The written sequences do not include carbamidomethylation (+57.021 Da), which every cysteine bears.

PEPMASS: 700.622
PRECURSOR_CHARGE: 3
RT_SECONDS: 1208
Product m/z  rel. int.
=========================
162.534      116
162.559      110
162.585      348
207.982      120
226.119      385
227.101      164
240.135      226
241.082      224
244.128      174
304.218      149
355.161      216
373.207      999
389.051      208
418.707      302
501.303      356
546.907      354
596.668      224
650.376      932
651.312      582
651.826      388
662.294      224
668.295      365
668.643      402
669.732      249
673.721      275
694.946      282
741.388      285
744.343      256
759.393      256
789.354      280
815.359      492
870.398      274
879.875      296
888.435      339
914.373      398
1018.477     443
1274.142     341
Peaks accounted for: y3 = 373.207, y4 = 501.303, y6 = 759.393, y7 = 888.435, b2 = 244.128, y6-H2O = 741.388, y14-H3PO4++ = 815.359, y15-H3PO4++ = 879.875, b2-H2O = 226.119, b2-NH3 = 227.101, b3-H2O = 355.161, b8-H3PO4 = 914.373, parent-NH3+++ = 694.946
Rank 1: DKEIS[Phospho]DDEAEEEEKPEK (0.90)
PTMs: phosphorylation on S5
Theoretical neutral mass: 2098.8467 Da
Explained intensity: 39%
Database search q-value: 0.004
Measured neutral mass: 2098.844 Da

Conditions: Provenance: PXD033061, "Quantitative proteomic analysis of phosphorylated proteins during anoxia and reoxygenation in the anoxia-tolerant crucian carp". Biological source: Carassius carassius. Sample details: material: brain; extract: phosphopeptides (TiO2 enrichment). Protein cleavage by trypsin. MS instrument: Q Exactive.